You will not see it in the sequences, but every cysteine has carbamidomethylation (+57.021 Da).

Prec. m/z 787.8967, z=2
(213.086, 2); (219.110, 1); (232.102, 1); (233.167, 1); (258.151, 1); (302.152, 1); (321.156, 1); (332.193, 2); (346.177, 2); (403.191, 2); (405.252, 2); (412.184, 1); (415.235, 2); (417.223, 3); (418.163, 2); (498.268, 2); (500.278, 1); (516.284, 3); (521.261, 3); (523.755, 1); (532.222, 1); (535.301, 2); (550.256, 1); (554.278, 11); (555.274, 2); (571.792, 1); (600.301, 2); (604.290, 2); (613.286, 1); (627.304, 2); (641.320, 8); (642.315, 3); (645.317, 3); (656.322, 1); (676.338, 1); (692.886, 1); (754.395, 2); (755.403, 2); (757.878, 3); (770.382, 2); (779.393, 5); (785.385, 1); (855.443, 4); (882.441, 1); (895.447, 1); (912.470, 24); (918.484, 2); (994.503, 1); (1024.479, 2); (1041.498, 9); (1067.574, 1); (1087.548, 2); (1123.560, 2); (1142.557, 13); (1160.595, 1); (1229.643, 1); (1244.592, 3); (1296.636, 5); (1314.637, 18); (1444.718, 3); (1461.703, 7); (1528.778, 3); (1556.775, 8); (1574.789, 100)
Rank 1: IFATTQ(deam)GTLSHANGR
Certainty: high, 99%
Mods: deamidation on Q6
Cleavages seen: 12 of 14
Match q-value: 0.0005
Source protein: TonB-linked outer membrane protein, SusC/RagA family (SAMN05444388_10228, A0A1M5IBV6)
Position in protein: 477-491
Protein's organism: Flavobacterium johnsoniae
Precursor neutral mass: 1573.779 Da
Stretches of unproven order: N13-R15
Peak identities:
(213.086, 2) <?>; (219.110, 1) <?>; (232.102, 1) <?>; (233.167, 1) <a2>; (258.151, 1) <?>; (302.152, 1) <?>; (321.156, 1) <?>; (332.193, 2) <b3>; (346.177, 2) <y3>; (403.191, 2) <?>; (405.252, 2) <?>; (412.184, 1) <?>; (415.235, 2) <b4-H2O>; (417.223, 3) <y4>; (418.163, 2) <?>; (498.268, 2) <?>; (500.278, 1) <?>; (516.284, 3) <b5-H2O>; (521.261, 3) <y10²⁺>; (523.755, 1) <?>; (532.222, 1) <?>; (535.301, 2) <?>; (550.256, 1) <?>; (554.278, 11) <y5>; (555.274, 2) <?>; (571.792, 1) <y11²⁺>; (600.301, 2) <?>; (604.290, 2) <?>; (613.286, 1) <?>; (627.304, 2) <?>; (641.320, 8) <y6>; (642.315, 3) <?>; (645.317, 3) <b6-H2O>; (656.322, 1) <?>; (676.338, 1) <?>; (692.886, 1) <?>; (754.395, 2) <y7>; (755.403, 2) <?>; (757.878, 3) <?>; (770.382, 2) <?>; (779.393, 5) <parent-NH3²⁺>; (785.385, 1) <?>; (855.443, 4) <y8>; (882.441, 1) <?>; (895.447, 1) <y9-NH3>; (912.470, 24) <y9>; (918.484, 2) <?>; (994.503, 1) <?>; (1024.479, 2) <y10-NH3>; (1041.498, 9) <y10>; (1067.574, 1) <?>; (1087.548, 2) <?>; (1123.560, 2) <?>; (1142.557, 13) <y11>; (1160.595, 1) <?>; (1229.643, 1) <?>; (1244.592, 3) <?>; (1296.636, 5) <y13-H2O>; (1314.637, 18) <y13>; (1444.718, 3) <?>; (1461.703, 7) <y14>; (1528.778, 3) <?>; (1556.775, 8) <?>; (1574.789, 100) <parent>

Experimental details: Source species: Flavobacterium johnsoniae. Cleaved with trypsin. The spectra were recorded on timsTOF Pro.